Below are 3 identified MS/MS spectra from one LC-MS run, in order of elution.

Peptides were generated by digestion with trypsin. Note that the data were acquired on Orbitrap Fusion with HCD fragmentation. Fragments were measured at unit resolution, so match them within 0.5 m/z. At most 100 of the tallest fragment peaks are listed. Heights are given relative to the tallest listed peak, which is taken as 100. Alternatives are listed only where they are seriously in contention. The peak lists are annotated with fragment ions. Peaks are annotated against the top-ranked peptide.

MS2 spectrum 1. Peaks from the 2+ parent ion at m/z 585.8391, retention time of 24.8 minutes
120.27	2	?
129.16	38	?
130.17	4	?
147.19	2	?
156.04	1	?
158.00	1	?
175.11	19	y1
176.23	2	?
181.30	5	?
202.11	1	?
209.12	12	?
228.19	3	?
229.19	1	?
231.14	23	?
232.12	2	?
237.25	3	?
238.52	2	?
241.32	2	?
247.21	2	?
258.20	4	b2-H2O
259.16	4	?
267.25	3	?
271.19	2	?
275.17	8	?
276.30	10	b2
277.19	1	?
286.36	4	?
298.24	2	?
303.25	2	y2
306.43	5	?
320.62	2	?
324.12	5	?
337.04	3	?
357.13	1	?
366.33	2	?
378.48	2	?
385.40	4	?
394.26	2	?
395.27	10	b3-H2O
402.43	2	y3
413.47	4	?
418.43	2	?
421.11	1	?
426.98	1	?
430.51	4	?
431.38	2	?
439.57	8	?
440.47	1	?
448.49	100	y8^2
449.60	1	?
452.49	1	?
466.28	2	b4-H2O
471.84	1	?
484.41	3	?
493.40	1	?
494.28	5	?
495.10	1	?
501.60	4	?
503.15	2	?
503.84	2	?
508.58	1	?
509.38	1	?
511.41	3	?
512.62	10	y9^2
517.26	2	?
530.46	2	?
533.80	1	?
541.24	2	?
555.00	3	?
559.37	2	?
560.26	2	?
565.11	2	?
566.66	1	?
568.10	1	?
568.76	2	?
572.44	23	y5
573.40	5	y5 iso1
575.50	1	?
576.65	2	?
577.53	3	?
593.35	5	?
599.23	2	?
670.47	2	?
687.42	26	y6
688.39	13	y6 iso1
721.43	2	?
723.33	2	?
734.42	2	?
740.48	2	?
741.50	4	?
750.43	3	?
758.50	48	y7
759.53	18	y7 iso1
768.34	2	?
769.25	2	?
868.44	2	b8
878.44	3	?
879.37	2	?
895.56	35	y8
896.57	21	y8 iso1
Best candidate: FKHADAVVKR
Assignment confidence: 0.99
Not ruled out: n/a
PTMs: none | Chemical formula: C53H87N17O13 | Error: -2.8 ppm | Residues the ladder does not order: A6-V7

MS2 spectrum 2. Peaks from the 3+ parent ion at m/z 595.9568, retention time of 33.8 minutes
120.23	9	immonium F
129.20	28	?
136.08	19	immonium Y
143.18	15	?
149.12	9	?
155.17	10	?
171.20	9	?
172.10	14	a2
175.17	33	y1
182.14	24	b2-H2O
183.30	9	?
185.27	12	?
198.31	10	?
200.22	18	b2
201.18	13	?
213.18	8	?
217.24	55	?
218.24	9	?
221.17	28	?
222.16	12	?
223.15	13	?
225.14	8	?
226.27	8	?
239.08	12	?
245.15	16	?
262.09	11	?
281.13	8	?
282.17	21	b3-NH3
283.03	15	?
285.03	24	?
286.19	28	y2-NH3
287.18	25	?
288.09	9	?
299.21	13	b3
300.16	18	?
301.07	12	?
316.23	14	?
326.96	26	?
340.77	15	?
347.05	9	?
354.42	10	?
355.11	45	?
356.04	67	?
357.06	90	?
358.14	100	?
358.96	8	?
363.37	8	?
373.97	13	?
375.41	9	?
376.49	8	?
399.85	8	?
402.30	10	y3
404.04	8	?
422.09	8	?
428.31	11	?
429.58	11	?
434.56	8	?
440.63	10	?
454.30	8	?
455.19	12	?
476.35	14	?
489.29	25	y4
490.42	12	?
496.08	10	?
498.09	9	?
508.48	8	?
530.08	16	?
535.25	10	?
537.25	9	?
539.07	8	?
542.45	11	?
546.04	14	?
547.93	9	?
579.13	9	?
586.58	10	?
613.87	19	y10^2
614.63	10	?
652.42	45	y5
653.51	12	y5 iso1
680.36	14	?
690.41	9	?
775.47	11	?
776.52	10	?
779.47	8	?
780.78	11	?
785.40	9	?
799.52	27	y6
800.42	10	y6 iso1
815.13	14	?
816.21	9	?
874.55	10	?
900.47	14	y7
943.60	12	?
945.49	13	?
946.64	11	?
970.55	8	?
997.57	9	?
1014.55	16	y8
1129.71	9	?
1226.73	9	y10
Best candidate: QAVM(ox)NPDNTFYSVKR
Assignment confidence: 0.99
Not ruled out: n/a
PTMs: oxidation on M4 | Chemical formula: C77H120N22O25S | Error: -1.7 ppm | Residues the ladder does not order: Q1-A2, M4-N5, P6-D7, V13-K14

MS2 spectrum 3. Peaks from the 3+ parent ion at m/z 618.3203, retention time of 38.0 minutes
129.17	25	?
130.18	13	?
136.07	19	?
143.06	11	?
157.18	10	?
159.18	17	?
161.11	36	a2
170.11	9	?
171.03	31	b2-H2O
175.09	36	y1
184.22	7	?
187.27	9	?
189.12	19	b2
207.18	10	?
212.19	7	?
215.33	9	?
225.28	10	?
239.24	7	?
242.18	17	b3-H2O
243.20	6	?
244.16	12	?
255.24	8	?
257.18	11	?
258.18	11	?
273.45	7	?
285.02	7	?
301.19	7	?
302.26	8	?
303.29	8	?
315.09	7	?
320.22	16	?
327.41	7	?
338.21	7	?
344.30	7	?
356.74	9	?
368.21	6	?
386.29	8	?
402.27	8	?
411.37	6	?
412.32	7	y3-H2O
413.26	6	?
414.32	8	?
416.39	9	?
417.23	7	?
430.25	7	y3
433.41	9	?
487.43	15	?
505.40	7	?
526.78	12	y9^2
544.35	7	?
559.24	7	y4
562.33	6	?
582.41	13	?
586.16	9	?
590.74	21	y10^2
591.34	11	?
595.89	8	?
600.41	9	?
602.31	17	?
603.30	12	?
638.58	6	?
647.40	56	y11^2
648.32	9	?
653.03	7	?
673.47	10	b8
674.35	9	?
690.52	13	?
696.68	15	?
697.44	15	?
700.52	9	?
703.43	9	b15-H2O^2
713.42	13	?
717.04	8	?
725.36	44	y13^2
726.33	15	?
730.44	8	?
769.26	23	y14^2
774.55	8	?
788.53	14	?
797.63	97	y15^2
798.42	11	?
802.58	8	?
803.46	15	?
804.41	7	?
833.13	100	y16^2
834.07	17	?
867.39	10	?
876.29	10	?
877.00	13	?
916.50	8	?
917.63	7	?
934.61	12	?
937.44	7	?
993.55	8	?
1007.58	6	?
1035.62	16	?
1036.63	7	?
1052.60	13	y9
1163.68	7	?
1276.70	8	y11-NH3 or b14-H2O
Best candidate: TSAGSGVLQTSFASEVRR
Assignment confidence: 0.99
Not ruled out: n/a
PTMs: none | Chemical formula: C77H129N25O28 | Error: -2.6 ppm | Residues the ladder does not order: T1-S2, G6-V7, T10-S14, V16-R17